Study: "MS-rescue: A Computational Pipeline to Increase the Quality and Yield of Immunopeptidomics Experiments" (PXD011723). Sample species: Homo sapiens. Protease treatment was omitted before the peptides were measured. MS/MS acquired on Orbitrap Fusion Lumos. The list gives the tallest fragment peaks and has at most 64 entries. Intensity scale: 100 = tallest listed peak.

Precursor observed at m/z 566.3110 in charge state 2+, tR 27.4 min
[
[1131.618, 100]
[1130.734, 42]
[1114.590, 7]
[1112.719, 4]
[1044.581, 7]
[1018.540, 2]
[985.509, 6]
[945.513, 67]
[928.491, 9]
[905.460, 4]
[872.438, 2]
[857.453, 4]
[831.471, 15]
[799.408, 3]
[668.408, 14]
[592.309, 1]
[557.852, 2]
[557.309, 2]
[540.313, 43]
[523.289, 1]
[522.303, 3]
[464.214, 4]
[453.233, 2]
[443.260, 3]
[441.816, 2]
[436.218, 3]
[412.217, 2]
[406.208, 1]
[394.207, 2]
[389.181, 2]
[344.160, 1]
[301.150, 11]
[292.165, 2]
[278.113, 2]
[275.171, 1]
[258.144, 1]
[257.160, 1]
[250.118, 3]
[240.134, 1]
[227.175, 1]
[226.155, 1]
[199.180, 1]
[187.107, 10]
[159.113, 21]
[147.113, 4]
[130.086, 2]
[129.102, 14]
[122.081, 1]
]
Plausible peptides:
- SVNYKPPAQK (prob. 99%)
Chemical formula: C51H82N14O15
Precursor error: -0.8 ppm
Bond coverage: 8 of 9
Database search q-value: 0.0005
From protein: Rho GDP-dissociation inhibitor 1 (ARHGDIA, P52565)
Position in protein: 24-33
Organism: Homo sapiens
Observed mass: 1130.607 Da
Stretches of unproven order: P7-A8
Ions assigned:
- y(1) +K, 147.11
- y(2) +Q, 275.17
- y(4) +PA, 443.26
- y(5) +P, 540.31
- y(6) +K, 668.41
- y(7) +Y, 831.47
- y(8) +N, 945.51
- y(9) +V, 1044.58
- b(2) +SV, 187.11
- b(3) +N, 301.15
- b(4) +Y, 464.21
- b(5) +K, 592.31
- b(8) +PPA, 857.45
- b(9) +Q, 985.51
- y(1)-18, 129.10
- y(1)-17, 130.09
- y(2)-18, 257.16
- y(2)-17, 258.14
- y(5)-17, 523.29
- y(8)-17, 928.49
- a(2), 159.11
- a(4), 436.22
- precursor-18^2, 557.31
- precursor, 1131.62
- internal KP, 226.16
- internal NY-28, 250.12
- internal NY, 278.11
- internal YK, 292.17
- internal PPAQ, 394.21
- internal NYK, 406.21